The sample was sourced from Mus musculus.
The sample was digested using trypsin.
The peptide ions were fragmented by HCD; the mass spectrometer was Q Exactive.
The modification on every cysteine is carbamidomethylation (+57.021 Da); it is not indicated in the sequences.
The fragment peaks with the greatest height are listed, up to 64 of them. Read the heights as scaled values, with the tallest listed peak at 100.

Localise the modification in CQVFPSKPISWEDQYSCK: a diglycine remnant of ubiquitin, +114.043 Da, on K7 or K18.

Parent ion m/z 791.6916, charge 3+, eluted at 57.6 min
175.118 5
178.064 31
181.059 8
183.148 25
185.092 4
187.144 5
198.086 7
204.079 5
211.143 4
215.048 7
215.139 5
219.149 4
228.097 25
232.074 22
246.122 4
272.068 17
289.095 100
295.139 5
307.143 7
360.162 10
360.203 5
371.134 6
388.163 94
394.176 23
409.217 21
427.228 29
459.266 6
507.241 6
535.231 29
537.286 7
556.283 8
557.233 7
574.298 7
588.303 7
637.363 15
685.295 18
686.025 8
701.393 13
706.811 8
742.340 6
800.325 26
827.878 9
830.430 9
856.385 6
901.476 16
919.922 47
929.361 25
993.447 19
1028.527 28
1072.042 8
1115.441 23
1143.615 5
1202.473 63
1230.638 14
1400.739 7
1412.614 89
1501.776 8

So it is K7: CQVFPSK(+114.04)PISWEDQYSCK. For y6 at 800.325, y9 at 1202.473 and y11 at 1412.614, K7 gives a match and placement on K18 gives none.

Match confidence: almost certain, 99%
What each peak is:
| m/z | ion |
|---|---|
| 307.143 | y2 |
| 394.176 | y3 |
| 557.233 | y4 |
| 685.295 | y5 |
| 800.325 | y6 |
| 929.361 | y7 |
| 1115.441 | y8 |
| 1202.473 | y9 |
| 1412.614 | y11 |
| 706.811 | y11^2 |
| 827.878 | y12^2 |
| 919.922 | y14^2 |
| 993.447 | y15^2 |
| 289.095 | b2 |
| 388.163 | b3 |
| 535.231 | b4 |
| 272.068 | b2-NH3 |
| 371.134 | b3-NH3 |
| 183.148 | internal PI-CO |
| 185.092 | internal PS |
| 211.143 | internal PI |
| 409.217 | internal PSK(+114.04)-H2O |
| 427.228 | internal PSK(+114.04) |
| 574.298 | internal FPSK(+114.04) |
| 637.363 | internal PSK(+114.04)PI |